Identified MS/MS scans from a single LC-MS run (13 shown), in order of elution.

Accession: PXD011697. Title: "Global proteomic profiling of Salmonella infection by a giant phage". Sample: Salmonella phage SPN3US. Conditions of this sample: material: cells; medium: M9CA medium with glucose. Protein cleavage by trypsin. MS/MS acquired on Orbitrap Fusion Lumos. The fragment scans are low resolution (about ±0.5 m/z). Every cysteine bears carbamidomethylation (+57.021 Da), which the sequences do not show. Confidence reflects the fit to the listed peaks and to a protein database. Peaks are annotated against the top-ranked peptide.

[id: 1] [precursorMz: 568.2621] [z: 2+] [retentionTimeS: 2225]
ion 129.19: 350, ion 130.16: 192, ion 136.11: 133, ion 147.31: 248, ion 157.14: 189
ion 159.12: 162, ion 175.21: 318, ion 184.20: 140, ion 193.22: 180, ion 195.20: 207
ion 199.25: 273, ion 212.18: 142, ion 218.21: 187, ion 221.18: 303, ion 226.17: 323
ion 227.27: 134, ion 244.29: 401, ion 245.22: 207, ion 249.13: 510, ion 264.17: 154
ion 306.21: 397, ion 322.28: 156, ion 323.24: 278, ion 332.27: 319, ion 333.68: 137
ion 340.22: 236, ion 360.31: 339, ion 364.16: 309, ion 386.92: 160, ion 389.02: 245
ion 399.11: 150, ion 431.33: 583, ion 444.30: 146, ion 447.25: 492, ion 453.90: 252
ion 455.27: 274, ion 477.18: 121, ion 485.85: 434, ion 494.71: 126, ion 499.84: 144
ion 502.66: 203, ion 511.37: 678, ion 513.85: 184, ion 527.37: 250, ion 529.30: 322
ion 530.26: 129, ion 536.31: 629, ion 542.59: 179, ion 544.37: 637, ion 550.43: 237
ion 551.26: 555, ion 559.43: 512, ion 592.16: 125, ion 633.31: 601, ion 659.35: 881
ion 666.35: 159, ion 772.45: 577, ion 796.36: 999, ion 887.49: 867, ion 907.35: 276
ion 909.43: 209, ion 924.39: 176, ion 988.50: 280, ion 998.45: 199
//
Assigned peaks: y1 = 147.31, y2 = 218.21, y3 = 332.27, y4 = 447.25, y5 = 633.31, y6 = 796.36, y7 = 924.39, y8++ = 511.37, b2 = 212.18, b3 = 340.22, y1-H2O = 129.19, y7-NH3 = 907.35, b2-NH3 = 195.20, b3-H2O = 322.28, b3-NH3 = 323.24, a2 = 184.20, prec-H2O++ = 559.43, imm. Y = 136.11, imm. W = 159.12
Possible sequences:
1. NPQYWDNAK	very strong, 99%
Formula: C51H70N14O16 | Monoisotopic mass: 1134.5094 Da | Intensity explained: 32% | Bond coverage: 8 of 8 | Measured neutral mass: 1134.510 Da | Order taken from the database: none

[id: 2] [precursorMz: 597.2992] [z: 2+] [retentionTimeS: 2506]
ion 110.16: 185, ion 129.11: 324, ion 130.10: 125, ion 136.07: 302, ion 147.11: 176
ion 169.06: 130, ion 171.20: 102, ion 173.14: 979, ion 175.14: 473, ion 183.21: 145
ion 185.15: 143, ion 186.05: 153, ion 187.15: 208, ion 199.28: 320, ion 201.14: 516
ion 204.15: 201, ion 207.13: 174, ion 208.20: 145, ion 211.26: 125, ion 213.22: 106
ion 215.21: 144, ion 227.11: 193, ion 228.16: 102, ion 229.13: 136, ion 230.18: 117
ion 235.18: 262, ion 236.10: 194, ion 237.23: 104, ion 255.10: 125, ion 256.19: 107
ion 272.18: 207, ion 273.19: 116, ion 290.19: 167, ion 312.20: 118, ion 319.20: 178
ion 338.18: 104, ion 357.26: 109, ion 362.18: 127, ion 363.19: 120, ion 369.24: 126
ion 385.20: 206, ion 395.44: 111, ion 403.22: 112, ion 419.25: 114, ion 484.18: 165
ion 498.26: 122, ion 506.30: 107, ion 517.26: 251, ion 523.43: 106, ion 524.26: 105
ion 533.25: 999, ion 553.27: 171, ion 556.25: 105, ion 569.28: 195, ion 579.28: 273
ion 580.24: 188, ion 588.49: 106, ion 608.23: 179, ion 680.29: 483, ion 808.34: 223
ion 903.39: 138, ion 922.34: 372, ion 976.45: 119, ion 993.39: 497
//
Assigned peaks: y1 = 175.14, y2 = 290.19, y3 = 403.22, y4 = 517.26, y5 = 680.29, y6 = 808.34, y7 = 922.34, y8 = 993.39, b2 = 201.14, b3 = 272.18, y3-H2O = 385.20, y8-NH3 = 976.45, b4-NH3 = 369.24, a2 = 173.14, prec-H2O++ = 588.49, imm. Y = 136.07
Possible sequences:
1. SLANQYNIDR	very strong, 99%
Formula: C50H80N16O18 | Monoisotopic mass: 1192.5836 Da | Intensity explained: 39% | Bond coverage: 8 of 9 | Measured neutral mass: 1192.584 Da | Order taken from the database: S1-L2

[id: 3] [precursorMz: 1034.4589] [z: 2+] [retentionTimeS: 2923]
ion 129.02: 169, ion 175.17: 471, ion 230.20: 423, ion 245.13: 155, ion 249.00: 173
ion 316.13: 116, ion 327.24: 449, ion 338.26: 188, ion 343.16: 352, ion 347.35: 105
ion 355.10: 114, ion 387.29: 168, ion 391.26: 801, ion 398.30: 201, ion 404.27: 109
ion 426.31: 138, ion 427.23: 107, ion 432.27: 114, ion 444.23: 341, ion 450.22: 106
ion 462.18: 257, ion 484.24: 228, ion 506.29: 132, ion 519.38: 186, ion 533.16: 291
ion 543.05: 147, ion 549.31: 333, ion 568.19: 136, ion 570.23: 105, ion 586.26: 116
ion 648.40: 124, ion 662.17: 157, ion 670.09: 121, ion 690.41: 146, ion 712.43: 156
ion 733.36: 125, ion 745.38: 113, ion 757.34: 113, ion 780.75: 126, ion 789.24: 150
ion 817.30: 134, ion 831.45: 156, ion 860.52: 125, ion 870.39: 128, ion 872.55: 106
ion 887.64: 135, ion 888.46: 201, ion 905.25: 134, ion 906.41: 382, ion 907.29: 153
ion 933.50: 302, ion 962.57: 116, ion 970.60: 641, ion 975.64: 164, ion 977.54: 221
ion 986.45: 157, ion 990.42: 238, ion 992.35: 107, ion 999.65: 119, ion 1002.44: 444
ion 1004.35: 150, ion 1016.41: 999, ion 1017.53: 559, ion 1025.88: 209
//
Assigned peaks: y3 = 391.26, y4 = 462.18, y6 = 712.43, y17++ = 977.54, b2 = 230.20, b3 = 343.16, b4 = 444.23, y1-H2O = 129.02, b4-H2O = 426.31
Possible sequences:
1. NDLTM[Oxidation]TGDYSNQHLAPM[Oxidation]K	strong, 90%
Formula: C85H134N24O32S2 | Monoisotopic mass: 2066.9037 Da | Intensity explained: 20% | Bond coverage: 7 of 17 | Measured neutral mass: 2066.903 Da | Order taken from the database: M5-Q12, H13-L14, P16-K18

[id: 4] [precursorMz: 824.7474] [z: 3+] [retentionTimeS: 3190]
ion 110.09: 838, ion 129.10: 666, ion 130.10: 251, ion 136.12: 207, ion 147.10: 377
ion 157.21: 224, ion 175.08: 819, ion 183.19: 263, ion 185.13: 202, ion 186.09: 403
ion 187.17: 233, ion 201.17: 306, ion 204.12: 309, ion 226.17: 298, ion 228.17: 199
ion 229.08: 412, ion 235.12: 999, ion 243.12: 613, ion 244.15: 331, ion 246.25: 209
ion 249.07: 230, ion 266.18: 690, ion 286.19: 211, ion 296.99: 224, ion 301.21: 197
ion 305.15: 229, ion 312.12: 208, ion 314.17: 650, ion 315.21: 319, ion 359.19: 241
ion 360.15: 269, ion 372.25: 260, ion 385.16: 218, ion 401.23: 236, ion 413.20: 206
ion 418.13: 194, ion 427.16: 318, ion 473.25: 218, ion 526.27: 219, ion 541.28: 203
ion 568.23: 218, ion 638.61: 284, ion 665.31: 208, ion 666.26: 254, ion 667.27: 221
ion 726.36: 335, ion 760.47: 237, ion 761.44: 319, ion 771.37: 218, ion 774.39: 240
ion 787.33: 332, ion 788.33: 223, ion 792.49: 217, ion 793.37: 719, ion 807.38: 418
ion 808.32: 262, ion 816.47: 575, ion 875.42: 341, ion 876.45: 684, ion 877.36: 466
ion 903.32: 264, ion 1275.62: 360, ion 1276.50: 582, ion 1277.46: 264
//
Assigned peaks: y1 = 175.08, y3 = 418.13, y4++ = 266.18, y6 = 787.33, y10 = 1275.62, y10++ = 638.61, y12++ = 771.37, b3 = 286.19, b4 = 401.23, y1-H2O = 157.21, b6-H2O = 568.23, b10-H2O++ = 526.27, imm. H = 110.09, imm. Y = 136.12
Possible sequences:
1. GDIDANAFQHKPYLDQQIKDR	strong, 90%
Formula: C108H166N32O35 | Monoisotopic mass: 2471.2193 Da | Intensity explained: 23% | Bond coverage: 8 of 20 | Measured neutral mass: 2471.220 Da | Order taken from the database: G1-I3, A5-Q9, H10-K11, P12-D15, K19-D20

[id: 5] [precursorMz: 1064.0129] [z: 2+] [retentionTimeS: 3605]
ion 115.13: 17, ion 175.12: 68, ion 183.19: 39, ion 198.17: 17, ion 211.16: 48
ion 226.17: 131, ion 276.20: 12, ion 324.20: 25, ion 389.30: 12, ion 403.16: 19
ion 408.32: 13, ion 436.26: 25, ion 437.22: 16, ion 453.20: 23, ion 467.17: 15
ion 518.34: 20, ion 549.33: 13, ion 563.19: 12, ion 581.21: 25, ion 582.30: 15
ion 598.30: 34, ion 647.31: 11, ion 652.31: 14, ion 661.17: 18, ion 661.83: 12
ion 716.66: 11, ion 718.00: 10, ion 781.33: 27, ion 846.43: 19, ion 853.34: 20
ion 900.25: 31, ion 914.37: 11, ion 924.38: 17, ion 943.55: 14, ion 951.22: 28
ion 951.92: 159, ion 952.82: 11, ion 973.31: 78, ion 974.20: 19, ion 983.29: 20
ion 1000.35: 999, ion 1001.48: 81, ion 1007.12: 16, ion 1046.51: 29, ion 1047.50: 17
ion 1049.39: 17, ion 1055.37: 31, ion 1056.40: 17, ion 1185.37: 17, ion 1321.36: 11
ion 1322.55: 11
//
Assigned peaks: y1 = 175.12, y2 = 276.20, y4 = 518.34, y5 = 647.31, y15++ = 951.92, b2 = 226.17, b4 = 436.26, b8 = 943.55
Possible sequences:
1. PQPIIEQHEMNYEELTR	very strong, 99%
Formula: C92H143N25O31S | Monoisotopic mass: 2126.0103 Da | Intensity explained: 19% | Bond coverage: 7 of 16 | Protein match: Uncharacterized protein (SPN3US_0176, G5DER9) | Protein's organism: Salmonella phage | Measured neutral mass: 2126.011 Da | Order taken from the database: P1-Q2, P3-I4, I5-H8, E9-Y12, E14-L15

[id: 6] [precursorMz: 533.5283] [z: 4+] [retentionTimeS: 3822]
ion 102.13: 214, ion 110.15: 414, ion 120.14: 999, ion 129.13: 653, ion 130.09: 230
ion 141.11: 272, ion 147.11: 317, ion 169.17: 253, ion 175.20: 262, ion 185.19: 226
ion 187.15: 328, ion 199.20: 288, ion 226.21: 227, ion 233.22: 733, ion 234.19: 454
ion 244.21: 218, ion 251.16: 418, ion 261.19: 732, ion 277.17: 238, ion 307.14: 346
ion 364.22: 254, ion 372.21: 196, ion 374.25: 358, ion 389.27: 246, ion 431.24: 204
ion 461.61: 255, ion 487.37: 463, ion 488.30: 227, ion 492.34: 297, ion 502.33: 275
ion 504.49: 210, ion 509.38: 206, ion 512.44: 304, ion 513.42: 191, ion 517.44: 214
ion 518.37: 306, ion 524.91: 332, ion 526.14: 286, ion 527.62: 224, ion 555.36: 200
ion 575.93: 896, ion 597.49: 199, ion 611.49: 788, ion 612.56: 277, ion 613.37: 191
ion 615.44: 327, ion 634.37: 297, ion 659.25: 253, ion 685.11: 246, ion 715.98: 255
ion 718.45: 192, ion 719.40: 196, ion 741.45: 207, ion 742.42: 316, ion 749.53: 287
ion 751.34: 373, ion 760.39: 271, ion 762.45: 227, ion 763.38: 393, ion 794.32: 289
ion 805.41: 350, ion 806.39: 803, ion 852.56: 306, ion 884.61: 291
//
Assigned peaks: y1 = 147.11, y2 = 261.19, y3 = 374.25, y4 = 487.37, y5 = 634.37, y6 = 763.38, b4 = 492.34, b9++ = 518.37, b10++ = 575.93, b11++ = 611.49, b12++ = 685.11, b13++ = 749.53, y1-H2O = 129.13, b6-H2O = 718.45, b6-NH3 = 719.40, b9-H2O++ = 509.38, y4++ or y2-NH3 = 244.21, imm. H = 110.15, imm. F = 120.14
Possible sequences:
1. KIIHPM[Oxidation]GEIDAM[Oxidation]EFLINK	very strong, 99%
Formula: C95H155N23O28S2 | Monoisotopic mass: 2130.0853 Da | Intensity explained: 39% | Bond coverage: 10 of 17 | Measured neutral mass: 2130.084 Da | Order taken from the database: K1-H4, P5-I9

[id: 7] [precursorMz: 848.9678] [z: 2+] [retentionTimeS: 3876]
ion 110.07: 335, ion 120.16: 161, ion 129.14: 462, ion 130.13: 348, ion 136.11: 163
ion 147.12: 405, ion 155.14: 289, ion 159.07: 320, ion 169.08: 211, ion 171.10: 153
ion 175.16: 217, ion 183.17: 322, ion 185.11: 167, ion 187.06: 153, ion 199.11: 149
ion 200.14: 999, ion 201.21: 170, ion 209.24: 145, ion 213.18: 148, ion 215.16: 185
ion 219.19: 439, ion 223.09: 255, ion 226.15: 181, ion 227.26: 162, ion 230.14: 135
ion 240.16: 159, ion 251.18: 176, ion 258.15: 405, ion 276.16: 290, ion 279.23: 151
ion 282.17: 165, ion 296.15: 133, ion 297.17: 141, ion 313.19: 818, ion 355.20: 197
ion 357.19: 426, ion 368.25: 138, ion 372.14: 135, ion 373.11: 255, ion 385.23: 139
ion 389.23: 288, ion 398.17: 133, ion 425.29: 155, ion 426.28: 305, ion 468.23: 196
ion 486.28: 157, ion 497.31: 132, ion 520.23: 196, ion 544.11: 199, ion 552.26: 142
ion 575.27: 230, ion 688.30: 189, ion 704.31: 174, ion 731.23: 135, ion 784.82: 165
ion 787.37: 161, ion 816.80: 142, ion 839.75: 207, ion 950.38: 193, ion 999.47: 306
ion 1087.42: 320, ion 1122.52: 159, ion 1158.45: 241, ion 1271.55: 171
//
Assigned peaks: y1 = 147.12, y3 = 357.19, y4 = 486.28, y6 = 688.30, y7 = 787.37, y8 = 950.38, y9 = 1087.42, y10 = 1158.45, y11 = 1271.55, b2 = 200.14, b3 = 313.19, b4 = 426.28, y1-H2O = 129.14, y4-H2O = 468.23, b2-NH3 = 183.17, b3-NH3 = 296.15, imm. H = 110.07, imm. Y = 136.11
Possible sequences:
1. AQIILAHYVSDEPLK	very strong, 99%
Formula: C78H125N19O23 | Monoisotopic mass: 1695.9196 Da | Intensity explained: 40% | Bond coverage: 11 of 14 | Measured neutral mass: 1695.921 Da | Order taken from the database: A1-Q2, S10-D11, P13-L14

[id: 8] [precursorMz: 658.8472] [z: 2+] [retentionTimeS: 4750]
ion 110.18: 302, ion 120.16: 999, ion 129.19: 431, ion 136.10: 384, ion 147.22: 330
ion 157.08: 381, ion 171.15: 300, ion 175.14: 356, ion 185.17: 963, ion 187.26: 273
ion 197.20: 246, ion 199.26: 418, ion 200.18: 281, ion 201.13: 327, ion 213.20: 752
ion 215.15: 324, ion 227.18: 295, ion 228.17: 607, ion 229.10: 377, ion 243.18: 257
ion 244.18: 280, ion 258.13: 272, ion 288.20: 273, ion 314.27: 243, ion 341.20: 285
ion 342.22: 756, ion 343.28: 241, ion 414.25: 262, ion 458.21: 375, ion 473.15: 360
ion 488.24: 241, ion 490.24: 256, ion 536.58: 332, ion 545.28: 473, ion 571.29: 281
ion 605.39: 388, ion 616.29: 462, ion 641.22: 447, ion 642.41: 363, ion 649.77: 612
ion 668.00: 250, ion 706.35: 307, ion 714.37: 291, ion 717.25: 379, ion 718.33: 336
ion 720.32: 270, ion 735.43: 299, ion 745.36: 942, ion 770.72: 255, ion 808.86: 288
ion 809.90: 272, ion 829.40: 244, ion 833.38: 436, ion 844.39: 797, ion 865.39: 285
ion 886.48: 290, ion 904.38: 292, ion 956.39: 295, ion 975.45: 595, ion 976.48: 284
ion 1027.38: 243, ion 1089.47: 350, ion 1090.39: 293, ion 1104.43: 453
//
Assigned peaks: y1 = 175.14, y2 = 288.20, y4 = 488.24, y5 = 545.28, y6 = 616.29, y7 = 745.36, y8 = 844.39, y9 = 975.45, y10 = 1104.43, b2 = 213.20, b3 = 342.22, b4 = 473.15, b8 = 829.40, y1-H2O = 157.08, a2 = 185.17, a3 = 314.27, prec-H2O++ = 649.77, y9 isotope = 976.48
Possible sequences:
1. VLEMVEAGAELR	very strong, 99%
Formula: C56H97N15O19S | Monoisotopic mass: 1315.6806 Da | Intensity explained: 37% | Bond coverage: 9 of 11 | Measured neutral mass: 1315.680 Da | Order taken from the database: V1-L2, A9-E10

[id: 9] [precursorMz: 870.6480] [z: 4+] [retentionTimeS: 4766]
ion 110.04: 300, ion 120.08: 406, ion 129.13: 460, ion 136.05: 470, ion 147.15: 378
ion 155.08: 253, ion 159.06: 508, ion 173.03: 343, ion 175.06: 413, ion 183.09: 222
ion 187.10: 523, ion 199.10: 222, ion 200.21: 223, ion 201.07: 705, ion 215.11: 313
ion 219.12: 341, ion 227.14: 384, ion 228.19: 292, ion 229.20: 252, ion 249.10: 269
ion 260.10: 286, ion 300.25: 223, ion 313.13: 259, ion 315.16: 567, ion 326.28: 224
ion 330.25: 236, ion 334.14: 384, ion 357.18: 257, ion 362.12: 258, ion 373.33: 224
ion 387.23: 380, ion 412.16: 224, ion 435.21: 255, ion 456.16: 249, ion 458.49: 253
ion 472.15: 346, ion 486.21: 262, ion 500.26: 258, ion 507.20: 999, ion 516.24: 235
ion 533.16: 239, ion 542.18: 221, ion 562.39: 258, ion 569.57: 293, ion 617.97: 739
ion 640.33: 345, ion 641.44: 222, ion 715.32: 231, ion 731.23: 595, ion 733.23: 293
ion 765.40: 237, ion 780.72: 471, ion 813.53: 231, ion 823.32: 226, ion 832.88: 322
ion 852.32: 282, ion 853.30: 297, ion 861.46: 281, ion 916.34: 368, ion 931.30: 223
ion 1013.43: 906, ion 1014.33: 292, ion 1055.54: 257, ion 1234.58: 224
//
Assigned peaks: y1 = 175.06, y4 = 562.39, y7 = 916.34, y8 = 1013.43, y8++ = 507.20, y14++ = 852.32, b2 = 187.10, b3 = 315.16, b7 = 715.32, imm. H = 110.04, imm. F = 120.08, imm. Y = 136.05, imm. W = 159.06, y8 isotope = 1014.33
Possible sequences:
1. GEQVADDSGYDLGHGAGFYLNATQPPWASHYR	strong, 90%
Formula: C155H215N43O50 | Monoisotopic mass: 3478.5603 Da | Intensity explained: 30% | Bond coverage: 8 of 31 | Measured neutral mass: 3478.563 Da | Order taken from the database: G1-E2, V4-D7, S8-F18, Y19-Q24, P26-A28, S29-Y31

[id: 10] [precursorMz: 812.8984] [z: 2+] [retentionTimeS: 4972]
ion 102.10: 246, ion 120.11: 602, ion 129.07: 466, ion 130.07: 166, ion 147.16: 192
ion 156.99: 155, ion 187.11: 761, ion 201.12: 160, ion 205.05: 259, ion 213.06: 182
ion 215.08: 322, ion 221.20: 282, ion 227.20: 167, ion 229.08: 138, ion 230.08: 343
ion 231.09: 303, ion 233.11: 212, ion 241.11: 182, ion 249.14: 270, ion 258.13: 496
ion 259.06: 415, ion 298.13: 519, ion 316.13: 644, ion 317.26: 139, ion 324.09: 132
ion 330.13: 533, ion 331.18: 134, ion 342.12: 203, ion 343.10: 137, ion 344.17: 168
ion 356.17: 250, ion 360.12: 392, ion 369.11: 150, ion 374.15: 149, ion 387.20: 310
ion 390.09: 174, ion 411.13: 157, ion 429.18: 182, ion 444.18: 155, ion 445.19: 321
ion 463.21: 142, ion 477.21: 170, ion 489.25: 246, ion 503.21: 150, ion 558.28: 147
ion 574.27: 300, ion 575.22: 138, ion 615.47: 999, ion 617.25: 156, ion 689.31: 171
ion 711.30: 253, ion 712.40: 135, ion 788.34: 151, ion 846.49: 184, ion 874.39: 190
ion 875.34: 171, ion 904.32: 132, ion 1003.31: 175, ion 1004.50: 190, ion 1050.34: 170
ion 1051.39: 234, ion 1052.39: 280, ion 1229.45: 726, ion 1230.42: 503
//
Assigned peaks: y1 = 147.16, y3 = 390.09, y4 = 489.25, y7 = 788.34, y9 = 1050.34, b2 = 233.11, y1-H2O = 129.07, b2-H2O = 215.08, b3-H2O = 316.13, b4-H2O = 444.18, b4-NH3 = 445.19, b5-NH3 = 558.28, b9-NH3 = 1004.50, a2 = 205.05, imm. F = 120.11
Possible sequences:
1. TMTQIFDALDVNEK	strong, 90%
Formula: C70H113N17O25S | Monoisotopic mass: 1623.7814 Da | Intensity explained: 25% | Bond coverage: 6 of 13 | Protein match: N-acetyltransferase domain-containing protein (SPN3US_0191, G5DET4) | Protein's organism: Salmonella phage | Measured neutral mass: 1623.782 Da | Order taken from the database: T1-M2, T3-I5, F6-D7, A8-D10, N12-E13

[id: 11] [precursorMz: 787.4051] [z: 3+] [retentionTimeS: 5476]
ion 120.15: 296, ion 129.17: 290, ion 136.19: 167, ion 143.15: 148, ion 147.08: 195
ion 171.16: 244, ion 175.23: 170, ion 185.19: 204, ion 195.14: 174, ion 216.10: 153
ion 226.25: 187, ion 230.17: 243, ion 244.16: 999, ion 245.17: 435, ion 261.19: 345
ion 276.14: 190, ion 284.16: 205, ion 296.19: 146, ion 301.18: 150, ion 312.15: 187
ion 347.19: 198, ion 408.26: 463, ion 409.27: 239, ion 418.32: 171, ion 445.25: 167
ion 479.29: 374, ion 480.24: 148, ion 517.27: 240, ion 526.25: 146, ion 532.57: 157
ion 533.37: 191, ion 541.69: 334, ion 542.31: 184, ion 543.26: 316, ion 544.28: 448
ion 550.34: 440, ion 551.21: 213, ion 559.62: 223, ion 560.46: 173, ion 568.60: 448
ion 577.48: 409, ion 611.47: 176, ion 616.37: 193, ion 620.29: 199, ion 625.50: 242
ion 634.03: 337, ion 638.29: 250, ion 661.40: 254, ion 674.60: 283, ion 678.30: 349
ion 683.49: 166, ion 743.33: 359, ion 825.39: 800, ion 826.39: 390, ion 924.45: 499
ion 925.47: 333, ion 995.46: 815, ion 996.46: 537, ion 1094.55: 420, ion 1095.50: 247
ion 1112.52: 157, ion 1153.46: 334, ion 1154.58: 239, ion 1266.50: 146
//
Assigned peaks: y1 = 147.08, y2 = 261.19, y3 = 408.26, y4 = 479.29, y5 = 550.34, y6 = 678.30, y7 = 825.39, y8 = 924.45, y9 = 995.46, y10 = 1094.55, b2 = 195.14, b3 = 296.19, b6 = 638.29, b10++ = 541.69, b11 = 1153.46, b11++ = 577.48, b12 = 1266.50, b12++ = 634.03, b13++ = 683.49, b6-H2O = 620.29, imm. F = 120.15, y4 isotope = 480.24, y5 isotope = 551.21, y7 isotope = 826.39, y8 isotope = 925.47, y9 isotope = 996.46, y10 isotope = 1095.50, b11 isotope = 1154.58
Possible sequences:
1. GHTLTQSQNDALVAVFQAAFNK	very strong, 99%
Formula: C104H162N30O33 | Monoisotopic mass: 2359.1921 Da | Intensity explained: 52% | Bond coverage: 15 of 21 | Measured neutral mass: 2359.193 Da | Order taken from the database: G1-H2, L4-Q6, S7-D10

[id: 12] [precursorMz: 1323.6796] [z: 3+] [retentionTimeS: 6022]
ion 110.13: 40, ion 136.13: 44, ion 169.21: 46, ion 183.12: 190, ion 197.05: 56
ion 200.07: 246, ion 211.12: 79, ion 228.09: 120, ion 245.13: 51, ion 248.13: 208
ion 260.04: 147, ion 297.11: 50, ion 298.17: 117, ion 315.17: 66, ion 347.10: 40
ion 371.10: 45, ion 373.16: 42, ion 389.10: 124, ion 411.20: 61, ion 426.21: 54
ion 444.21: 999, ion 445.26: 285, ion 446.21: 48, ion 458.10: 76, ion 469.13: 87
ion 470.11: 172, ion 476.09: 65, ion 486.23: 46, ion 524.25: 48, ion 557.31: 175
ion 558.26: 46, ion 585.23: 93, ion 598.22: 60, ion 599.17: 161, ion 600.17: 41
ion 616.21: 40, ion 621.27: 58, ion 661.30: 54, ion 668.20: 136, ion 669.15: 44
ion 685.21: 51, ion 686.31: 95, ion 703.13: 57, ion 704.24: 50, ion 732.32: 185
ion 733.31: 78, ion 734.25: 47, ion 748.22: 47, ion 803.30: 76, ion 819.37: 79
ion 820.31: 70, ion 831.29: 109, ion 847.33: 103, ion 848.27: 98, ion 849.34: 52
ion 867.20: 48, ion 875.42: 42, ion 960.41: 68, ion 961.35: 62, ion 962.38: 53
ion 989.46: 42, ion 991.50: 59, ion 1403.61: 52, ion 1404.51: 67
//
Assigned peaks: y2 = 248.13, y3 = 347.10, y4 = 444.21, y5 = 557.31, y7 = 819.37, y9 = 991.50, y13 = 1403.61, b2 = 228.09, b3 = 315.17, b6 = 616.21, b7 = 703.13, y4-H2O = 426.21, b2-NH3 = 211.12, b3-H2O = 297.11, b3-NH3 = 298.17, b5-H2O = 469.13, b5-NH3 = 470.11, b6-H2O = 598.22, b6-NH3 = 599.17, b7-H2O = 685.21, a2 = 200.07, imm. H = 110.13, imm. Y = 136.13, y4 isotope = 445.26, y5 isotope = 558.26, b6-NH3 isotope = 600.17
Possible sequences:
1. QVSGDESYLDAAPLAELHAPAGM[Oxidation]ILPITTGDYVIPVTK	strong, 90%
Formula: C178H282N42O58S | Monoisotopic mass: 3968.0129 Da | Intensity explained: 55% | Bond coverage: 11 of 37 | Measured neutral mass: 3968.017 Da | Order taken from the database: Q1-V2, G4-E6, Y8-L25, P26-T29, G30-D31, Y32-V33, T37-K38

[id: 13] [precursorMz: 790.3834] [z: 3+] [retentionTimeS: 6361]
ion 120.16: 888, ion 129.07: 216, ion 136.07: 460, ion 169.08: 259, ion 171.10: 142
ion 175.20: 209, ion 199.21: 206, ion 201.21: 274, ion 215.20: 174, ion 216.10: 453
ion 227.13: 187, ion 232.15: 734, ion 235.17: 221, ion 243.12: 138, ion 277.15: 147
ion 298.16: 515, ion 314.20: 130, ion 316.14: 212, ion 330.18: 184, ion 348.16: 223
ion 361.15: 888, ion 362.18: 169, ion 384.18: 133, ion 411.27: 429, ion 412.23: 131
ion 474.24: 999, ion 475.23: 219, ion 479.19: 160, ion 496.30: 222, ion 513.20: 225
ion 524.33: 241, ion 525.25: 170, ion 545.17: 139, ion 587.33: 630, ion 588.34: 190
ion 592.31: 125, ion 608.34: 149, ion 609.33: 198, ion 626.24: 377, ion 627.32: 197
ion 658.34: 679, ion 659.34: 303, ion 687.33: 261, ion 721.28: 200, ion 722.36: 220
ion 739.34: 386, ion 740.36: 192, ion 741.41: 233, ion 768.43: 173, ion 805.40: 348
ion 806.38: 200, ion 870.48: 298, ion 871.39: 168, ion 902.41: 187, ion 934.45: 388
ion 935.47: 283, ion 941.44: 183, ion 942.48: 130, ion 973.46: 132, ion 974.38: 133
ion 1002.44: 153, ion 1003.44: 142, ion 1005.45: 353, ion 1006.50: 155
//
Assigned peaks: y1 = 175.20, y2 = 232.15, y3 = 361.15, y4 = 474.24, y5 = 587.33, y6 = 658.34, y7 = 805.40, y8 = 934.45, y9 = 1005.45, b2 = 216.10, b4 = 384.18, b5 = 513.20, b6 = 626.24, b7 = 739.34, b8 = 902.41, b9 = 973.46, b7-NH3 = 722.36, b11++ or b6-NH3 = 609.33, imm. F = 120.16, imm. Y = 136.07, y3 isotope = 362.18, y4 isotope = 475.23, y5 isotope = 588.34, b6 isotope = 627.32, y6 isotope = 659.34, b7 isotope = 740.36, y7 isotope = 806.38, y8 isotope = 935.47, y9 isotope = 1006.50
Possible sequences:
1. TNPAELLYAEDFAEM[Oxidation]ALIEGR	very strong, 99%
Formula: C104H161N25O36S | Monoisotopic mass: 2368.1257 Da | Intensity explained: 60% | Bond coverage: 16 of 20 | Measured neutral mass: 2368.128 Da | Order taken from the database: T1-N2, P3-A4, E10-F12